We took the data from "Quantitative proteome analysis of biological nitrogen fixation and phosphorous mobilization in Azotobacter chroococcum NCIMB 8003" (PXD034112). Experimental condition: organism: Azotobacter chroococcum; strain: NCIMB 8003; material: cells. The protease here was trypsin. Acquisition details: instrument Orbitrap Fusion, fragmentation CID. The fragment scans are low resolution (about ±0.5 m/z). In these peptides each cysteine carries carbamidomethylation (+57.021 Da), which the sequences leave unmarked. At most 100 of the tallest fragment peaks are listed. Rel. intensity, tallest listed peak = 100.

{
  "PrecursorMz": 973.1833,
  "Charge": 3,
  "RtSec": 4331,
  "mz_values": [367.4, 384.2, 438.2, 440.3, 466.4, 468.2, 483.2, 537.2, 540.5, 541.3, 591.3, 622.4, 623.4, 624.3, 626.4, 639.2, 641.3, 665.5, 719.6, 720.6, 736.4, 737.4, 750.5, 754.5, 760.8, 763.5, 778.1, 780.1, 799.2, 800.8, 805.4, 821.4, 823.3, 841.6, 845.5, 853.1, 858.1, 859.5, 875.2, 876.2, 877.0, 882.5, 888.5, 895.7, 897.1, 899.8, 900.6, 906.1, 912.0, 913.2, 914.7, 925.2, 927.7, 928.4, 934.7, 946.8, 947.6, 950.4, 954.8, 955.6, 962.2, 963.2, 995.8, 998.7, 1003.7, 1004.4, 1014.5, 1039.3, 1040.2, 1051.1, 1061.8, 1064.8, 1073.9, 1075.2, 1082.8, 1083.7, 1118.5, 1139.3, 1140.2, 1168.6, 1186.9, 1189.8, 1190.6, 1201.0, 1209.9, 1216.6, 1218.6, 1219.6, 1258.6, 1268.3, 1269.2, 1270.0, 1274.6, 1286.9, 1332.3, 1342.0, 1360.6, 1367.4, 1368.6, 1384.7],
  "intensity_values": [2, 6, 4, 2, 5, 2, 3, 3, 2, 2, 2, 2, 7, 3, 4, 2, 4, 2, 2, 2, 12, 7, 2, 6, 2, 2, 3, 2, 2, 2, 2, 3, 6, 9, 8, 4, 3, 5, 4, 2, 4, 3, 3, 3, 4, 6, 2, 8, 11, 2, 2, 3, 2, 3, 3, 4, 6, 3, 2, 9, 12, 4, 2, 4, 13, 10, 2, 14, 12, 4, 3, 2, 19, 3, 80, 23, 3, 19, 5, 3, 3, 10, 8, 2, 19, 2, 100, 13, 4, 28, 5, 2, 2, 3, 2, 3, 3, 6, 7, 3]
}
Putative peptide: AIAQVGTISANSDESIGNIIAEAM[+15.9949]NKVGK (very high, 99%)
Modifications: oxidation on M24
Elemental formula: C122H209N35O45S
Calculated monoisotopic mass: 2916.4863 Da
Mass error: +14.3 ppm
Matched intensity: 47%
Bond coverage: 9 of 28
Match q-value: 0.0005
Assigned peaks: b4 = 384.2, b5 = 483.2, b7-H2O = 623.4, b7 = 641.3, b8-H2O = 736.4, b8 = 754.5, y7 = 763.5, b9 = 841.6, y27(3+) = 912.0, y19(2+) = 1003.7, b21-H2O(2+) = 1004.4, y20(2+) = 1039.3, y21-H2O(2+) or y21-NH3(2+) = 1073.9, y21(2+) = 1082.8, y22(2+) = 1139.3, y23(2+) or y11 = 1189.8, y24(2+) = 1218.6, y13 = 1360.6